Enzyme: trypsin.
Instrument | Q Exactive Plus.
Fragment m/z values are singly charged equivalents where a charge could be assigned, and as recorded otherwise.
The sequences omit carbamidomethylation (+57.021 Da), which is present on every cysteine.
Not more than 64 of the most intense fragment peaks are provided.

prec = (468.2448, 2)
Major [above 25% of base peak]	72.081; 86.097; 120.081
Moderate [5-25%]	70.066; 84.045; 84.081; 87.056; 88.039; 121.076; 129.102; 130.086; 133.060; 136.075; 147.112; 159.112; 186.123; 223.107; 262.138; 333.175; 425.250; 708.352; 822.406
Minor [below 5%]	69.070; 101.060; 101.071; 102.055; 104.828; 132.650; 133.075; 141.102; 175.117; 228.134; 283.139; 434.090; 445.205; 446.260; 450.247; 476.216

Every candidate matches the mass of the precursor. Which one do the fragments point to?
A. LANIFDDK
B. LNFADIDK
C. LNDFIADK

Choice C, LNDFIADK. b and y ion matches: 3 for A, 5 for B and 7 for C.

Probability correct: 99%
Assigned peaks: imm K-NH3 at 84.081, imm L/I at 86.097, imm N at 87.056, imm D at 88.039, imm F at 120.081, y1-H2O at 129.102, y1-NH3 at 130.086, y1 at 147.112, b2 at 228.134, y2 at 262.138, y3 at 333.175, y4 at 446.260, y6 at 708.352, y7 at 822.406